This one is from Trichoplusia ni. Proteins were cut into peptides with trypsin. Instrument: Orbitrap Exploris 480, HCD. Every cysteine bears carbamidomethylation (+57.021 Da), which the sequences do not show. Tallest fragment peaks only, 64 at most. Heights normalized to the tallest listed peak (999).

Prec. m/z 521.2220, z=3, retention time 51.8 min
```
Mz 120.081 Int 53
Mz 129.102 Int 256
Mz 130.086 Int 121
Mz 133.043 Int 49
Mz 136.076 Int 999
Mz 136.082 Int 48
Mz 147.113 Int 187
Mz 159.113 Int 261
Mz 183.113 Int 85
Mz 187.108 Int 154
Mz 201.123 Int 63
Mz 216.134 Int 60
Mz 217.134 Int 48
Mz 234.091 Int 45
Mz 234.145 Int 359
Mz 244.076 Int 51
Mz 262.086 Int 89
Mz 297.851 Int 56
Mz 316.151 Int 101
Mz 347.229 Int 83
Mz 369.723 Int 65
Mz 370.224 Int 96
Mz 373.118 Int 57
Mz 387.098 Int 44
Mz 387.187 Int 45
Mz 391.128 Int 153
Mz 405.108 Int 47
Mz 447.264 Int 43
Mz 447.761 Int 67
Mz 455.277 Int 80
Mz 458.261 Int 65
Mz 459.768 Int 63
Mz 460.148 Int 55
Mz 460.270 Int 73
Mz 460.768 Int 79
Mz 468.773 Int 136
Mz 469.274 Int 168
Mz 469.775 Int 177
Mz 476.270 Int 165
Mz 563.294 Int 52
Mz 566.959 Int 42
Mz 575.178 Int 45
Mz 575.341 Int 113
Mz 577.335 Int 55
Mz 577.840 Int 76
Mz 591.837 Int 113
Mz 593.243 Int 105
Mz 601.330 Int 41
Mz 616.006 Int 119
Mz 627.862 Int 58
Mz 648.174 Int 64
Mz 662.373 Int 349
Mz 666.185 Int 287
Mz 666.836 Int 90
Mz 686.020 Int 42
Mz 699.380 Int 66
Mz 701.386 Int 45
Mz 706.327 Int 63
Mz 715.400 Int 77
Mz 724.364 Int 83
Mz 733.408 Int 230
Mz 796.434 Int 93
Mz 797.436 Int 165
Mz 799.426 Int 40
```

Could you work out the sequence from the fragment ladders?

The neutral mass calculated from the precursor m/z 521.2220 and charge 3+ is 1560.644 Da.

Stepping through the y ions from the C-terminus, beginning from water plus a proton (19.018):
y1 147.113: +128.095 = K
y2 234.145: +87.032 = S
y3 347.229: +113.084 = L/I
y4 476.270: +129.041 = E
y5 575.341: +99.071 = V
y6 662.373: +87.032 = S
y7 733.408: +71.035 = A
From the final y ion to the whole peptide (MH+): 828.24 = an unread stretch

Start at 1.007 (a proton) and follow the b series from the N-terminus:
b2 262.086: +261.079 = a gap that may be C(+57.02) + T, or M(+15.99) + N (this step gives no order)
b3 391.128: +129.042 = E
b5 666.185: +275.057 = a gap that may be C(+57.02) + D (this step gives no order)

Across the two ladders, b 666.185 to the complement of y 733.408: 163.07 = Y

The steps fix [261.079 Da]E[275.057 Da]YASVELSK, where a mass stands for residues that they leave open. Each L may be isoleucine.

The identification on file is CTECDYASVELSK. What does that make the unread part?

261.079: C(cam)T, 261.078 by calculation
275.057: C(cam)D, 275.058 by calculation
The peptide's calculated mass is 1560.644 Da.

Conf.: very high
Peak labels: 147.113 (y1) | 234.145 (y2) | 347.229 (y3) | 476.270 (y4) | 575.341 (y5) | 662.373 (y6) | 733.408 (y7) | 262.086 (b2) | 391.128 (b3) | 666.185 (b5) | 129.102 (y1-H2O) | 130.086 (y1-NH3) | 216.134 (y2-H2O) | 458.261 (y4-H2O) | 715.400 (y7-H2O) | 244.076 (b2-H2O) | 373.118 (b3-H2O) | 648.174 (b5-H2O) | 133.043 (a1) | 234.091 (a2) | 159.113 (internal-SV-CO) | 183.113 (internal-LS-H2O) | 187.108 (internal-SV) | 201.123 (internal-LS) | 316.151 (internal-SVE) | 387.098 (internal-ECD-H2O) | 387.187 (internal-ASVE) | 405.108 (internal-ECD) | 136.076 (imm Y)